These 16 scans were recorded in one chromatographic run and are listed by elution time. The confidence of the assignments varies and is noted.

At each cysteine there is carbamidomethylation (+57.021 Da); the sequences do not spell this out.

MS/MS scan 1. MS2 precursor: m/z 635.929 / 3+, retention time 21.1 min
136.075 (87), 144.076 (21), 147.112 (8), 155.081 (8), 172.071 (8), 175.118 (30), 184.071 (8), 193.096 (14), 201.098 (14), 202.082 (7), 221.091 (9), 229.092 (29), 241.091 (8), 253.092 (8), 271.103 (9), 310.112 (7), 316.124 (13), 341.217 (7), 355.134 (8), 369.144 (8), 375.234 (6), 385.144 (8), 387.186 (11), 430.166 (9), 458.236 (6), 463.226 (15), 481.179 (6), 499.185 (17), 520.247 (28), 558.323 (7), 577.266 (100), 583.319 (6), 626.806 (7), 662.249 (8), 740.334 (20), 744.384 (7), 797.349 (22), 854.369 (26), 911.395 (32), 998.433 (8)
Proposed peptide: no confident match
Precursor neutral mass: 1904.765 Da

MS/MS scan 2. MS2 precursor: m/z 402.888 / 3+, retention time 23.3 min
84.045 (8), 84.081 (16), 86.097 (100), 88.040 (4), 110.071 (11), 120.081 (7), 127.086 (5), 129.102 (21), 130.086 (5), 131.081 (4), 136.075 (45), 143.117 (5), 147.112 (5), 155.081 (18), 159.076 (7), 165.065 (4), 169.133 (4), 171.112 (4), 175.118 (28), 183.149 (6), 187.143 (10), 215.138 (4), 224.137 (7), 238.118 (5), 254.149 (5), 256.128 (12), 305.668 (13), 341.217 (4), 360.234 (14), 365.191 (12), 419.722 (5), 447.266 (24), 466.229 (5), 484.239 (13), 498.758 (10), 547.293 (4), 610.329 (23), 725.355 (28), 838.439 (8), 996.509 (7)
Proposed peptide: no peptide assigned
Precursor neutral mass: 1205.642 Da

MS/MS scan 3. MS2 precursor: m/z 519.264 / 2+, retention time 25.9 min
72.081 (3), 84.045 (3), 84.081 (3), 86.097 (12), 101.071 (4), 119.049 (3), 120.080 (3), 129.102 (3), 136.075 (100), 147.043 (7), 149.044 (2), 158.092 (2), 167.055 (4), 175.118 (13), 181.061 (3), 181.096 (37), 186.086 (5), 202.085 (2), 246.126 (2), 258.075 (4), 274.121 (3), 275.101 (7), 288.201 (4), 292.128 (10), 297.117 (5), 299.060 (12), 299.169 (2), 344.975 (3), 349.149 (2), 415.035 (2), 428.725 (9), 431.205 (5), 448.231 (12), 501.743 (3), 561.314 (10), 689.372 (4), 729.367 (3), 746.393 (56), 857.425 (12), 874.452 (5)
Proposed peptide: unassigned
Precursor neutral mass: 1036.513 Da

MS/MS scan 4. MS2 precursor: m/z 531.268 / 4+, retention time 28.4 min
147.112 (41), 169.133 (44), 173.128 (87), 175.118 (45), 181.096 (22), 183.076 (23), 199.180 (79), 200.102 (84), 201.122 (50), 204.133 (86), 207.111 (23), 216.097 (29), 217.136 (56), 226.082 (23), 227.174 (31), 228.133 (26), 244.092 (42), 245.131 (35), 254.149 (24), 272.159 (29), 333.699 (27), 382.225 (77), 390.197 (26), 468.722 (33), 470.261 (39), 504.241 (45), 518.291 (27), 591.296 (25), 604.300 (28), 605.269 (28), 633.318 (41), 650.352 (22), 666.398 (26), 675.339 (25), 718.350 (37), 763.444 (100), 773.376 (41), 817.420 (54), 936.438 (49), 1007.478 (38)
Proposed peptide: no confident match
Precursor neutral mass: 2121.043 Da

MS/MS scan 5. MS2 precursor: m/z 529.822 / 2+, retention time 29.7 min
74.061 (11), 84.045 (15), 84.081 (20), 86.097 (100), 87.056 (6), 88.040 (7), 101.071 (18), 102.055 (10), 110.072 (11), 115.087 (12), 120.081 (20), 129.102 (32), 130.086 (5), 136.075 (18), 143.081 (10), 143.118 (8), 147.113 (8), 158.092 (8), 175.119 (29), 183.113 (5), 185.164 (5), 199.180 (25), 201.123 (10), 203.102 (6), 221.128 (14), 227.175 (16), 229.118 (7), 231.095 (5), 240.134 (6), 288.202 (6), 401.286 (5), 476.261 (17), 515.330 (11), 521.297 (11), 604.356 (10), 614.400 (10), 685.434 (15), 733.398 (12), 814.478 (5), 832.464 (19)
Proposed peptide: LIVEKPFGR (high)
Matched intensity: 56%
Source protein: glucose-6-phosphate dehydrogenase (NADP(+)) (PTTT1_LOCUS6540, A0A8J9SF51)
Taxon: Phaeodactylum tricornutum
Precursor neutral mass: 1057.629 Da
Marked peaks:
E-H2O immonium 84.045
K-NH3 immonium 84.081
L/I immonium 86.097
E immonium 102.055
F immonium 120.081
y(1)-NH3 158.092
y(1) 175.119
a(2) 199.180
internal VE-CO 201.123
b(2) 227.175
internal VE 229.118
y(4) 476.261
y(5) 604.356
y(6) 733.398
y(7) 832.464

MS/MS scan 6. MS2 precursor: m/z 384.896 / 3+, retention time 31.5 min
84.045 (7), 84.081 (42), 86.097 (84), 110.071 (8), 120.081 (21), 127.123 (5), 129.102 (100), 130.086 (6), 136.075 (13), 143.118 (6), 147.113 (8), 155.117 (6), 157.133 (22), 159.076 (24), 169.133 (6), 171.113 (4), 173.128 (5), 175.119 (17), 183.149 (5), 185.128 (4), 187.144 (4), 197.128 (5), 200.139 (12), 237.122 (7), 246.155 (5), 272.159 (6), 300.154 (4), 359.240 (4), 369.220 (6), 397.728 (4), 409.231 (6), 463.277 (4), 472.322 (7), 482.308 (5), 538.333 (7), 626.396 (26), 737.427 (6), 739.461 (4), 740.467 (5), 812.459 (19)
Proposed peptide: no reliable match
Precursor neutral mass: 1151.666 Da

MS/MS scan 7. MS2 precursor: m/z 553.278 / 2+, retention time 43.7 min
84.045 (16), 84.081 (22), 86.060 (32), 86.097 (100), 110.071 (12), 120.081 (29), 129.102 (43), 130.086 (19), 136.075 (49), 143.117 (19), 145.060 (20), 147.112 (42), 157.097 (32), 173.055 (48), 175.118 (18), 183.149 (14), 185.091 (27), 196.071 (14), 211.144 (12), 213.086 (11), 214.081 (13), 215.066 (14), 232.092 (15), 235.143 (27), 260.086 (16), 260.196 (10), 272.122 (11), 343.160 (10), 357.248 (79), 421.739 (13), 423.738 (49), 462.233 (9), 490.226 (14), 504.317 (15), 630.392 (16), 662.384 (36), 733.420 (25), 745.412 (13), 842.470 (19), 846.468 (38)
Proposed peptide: SGDTEAEKLR (low)
Precursor neutral mass: 1104.541 Da
Marked peaks:
E-H2O immonium 84.045
K-NH3 immonium 84.081
L/I immonium 86.097
b(2) 145.060
y(1) 175.118
a(3) 232.092
b(3) 260.086
y(7)²⁺ 423.738
y(6) 745.412
y(7) 846.468

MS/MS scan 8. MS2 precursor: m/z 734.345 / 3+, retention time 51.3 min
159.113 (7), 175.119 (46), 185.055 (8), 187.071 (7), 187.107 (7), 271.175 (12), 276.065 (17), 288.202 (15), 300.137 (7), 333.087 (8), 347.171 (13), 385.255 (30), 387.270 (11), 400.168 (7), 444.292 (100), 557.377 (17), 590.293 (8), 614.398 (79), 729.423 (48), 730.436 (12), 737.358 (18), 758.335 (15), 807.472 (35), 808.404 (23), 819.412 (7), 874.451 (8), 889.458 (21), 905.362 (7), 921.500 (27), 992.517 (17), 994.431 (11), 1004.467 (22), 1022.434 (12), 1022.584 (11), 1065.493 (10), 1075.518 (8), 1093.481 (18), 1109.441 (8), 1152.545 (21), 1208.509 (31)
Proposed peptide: no peptide assigned
Precursor neutral mass: 2200.013 Da

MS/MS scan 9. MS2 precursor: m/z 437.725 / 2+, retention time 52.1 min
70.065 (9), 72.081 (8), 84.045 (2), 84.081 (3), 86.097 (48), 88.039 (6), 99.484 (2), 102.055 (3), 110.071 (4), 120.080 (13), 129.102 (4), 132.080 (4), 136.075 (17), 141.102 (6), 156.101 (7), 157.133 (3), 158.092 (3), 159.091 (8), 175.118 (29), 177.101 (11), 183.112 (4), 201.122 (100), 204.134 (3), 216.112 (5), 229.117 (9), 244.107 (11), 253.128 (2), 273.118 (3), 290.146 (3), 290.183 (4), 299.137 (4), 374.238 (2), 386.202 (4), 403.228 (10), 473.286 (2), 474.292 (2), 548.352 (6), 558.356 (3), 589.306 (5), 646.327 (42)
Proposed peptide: DIGWLDR (high)
Matched intensity: 69%
Source protein: arginine--tRNA ligase (PHATRDRAFT_bd552, B7S469)
Taxon: Phaeodactylum tricornutum
Precursor neutral mass: 873.435 Da
Marked peaks:
L/I immonium 86.097
a(1) 88.039
y(1)-NH3 158.092
W immonium 159.091
y(1) 175.118
a(2) 201.122
internal GW-CO 216.112
b(2) 229.117
internal GW 244.107
y(2)-NH3 273.118
y(2) 290.146
y(3)-NH3 386.202
y(3) 403.228
y(4) 589.306
y(5) 646.327

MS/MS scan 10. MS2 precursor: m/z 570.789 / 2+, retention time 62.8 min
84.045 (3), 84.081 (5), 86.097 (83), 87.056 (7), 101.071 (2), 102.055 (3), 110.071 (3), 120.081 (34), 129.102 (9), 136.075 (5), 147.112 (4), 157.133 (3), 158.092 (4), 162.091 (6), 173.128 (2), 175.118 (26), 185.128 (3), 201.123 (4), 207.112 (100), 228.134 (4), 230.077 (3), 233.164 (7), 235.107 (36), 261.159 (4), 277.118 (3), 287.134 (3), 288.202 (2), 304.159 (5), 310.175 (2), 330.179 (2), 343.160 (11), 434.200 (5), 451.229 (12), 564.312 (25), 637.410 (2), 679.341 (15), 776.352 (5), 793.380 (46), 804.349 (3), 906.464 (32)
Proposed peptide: no reliable match
Precursor neutral mass: 1139.563 Da

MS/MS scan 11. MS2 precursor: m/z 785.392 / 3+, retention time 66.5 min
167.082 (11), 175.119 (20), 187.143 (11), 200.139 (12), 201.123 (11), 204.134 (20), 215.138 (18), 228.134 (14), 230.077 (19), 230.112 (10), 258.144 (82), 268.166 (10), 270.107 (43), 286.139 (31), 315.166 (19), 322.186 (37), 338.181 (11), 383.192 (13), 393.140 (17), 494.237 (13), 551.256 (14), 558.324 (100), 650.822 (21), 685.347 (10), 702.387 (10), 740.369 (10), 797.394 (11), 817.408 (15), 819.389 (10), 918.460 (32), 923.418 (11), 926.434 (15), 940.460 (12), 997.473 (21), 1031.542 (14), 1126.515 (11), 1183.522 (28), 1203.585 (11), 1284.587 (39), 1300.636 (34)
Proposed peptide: no confident match
Precursor neutral mass: 2353.154 Da

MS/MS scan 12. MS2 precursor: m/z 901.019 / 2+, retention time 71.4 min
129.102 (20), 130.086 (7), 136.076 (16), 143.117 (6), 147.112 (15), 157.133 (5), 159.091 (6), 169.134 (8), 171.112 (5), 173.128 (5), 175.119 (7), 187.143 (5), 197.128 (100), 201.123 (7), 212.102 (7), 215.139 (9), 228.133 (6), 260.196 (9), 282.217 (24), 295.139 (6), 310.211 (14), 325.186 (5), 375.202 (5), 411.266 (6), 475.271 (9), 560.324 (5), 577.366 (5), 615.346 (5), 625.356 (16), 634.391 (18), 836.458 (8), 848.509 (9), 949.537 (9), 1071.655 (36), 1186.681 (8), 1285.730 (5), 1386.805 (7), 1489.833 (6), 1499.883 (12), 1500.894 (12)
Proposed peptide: not identified
Precursor neutral mass: 1800.023 Da

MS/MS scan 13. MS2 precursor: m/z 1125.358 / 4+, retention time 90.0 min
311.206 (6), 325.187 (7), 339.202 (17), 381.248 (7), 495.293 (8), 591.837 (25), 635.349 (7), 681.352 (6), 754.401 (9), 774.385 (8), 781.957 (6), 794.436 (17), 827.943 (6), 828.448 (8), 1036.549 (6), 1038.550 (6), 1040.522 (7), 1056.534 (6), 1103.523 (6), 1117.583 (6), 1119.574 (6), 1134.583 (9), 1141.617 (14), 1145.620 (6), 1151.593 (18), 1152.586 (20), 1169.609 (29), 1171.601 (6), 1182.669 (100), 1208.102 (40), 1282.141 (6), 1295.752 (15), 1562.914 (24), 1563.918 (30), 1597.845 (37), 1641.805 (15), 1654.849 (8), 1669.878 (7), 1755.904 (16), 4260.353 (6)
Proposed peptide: unknown
Precursor neutral mass: 4497.403 Da

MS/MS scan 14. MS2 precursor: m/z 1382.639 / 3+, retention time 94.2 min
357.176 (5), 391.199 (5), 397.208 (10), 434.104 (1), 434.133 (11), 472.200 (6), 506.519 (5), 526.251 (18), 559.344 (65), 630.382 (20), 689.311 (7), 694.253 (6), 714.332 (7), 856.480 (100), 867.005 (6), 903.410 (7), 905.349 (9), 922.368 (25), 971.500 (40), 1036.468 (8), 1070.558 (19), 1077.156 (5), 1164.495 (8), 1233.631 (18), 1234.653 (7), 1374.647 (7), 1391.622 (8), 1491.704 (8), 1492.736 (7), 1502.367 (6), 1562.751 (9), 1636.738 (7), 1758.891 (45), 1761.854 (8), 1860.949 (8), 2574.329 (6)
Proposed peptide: none found
Precursor neutral mass: 4144.895 Da

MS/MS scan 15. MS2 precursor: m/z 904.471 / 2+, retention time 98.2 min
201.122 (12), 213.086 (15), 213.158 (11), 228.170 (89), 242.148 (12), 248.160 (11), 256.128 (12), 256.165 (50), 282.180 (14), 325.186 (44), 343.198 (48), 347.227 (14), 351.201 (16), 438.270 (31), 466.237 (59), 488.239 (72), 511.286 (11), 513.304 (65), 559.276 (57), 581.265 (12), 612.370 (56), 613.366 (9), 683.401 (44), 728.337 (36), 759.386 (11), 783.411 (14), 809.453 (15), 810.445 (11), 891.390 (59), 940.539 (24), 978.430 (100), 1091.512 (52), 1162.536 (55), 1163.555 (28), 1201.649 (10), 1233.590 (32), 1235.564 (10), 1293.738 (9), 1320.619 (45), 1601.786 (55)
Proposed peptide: unknown
Precursor neutral mass: 1806.927 Da

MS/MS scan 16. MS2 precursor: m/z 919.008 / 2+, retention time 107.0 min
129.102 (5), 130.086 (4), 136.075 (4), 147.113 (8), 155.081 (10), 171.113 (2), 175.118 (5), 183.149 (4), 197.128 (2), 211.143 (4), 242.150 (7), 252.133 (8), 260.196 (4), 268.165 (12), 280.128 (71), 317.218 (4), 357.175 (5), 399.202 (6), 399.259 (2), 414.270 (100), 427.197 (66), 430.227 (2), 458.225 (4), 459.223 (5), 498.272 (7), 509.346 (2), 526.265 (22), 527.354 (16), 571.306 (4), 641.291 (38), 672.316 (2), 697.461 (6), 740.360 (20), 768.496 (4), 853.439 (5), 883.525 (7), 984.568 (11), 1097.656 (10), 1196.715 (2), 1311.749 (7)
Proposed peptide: unidentified
Precursor neutral mass: 1836.001 Da

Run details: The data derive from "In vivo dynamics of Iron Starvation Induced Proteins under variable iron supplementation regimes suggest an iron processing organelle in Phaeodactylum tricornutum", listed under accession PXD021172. The material is from Phaeodactylum tricornutum. Experimental condition: material: cells. Cleavage enzyme: trypsin. Acquisition was done on Q Exactive Plus.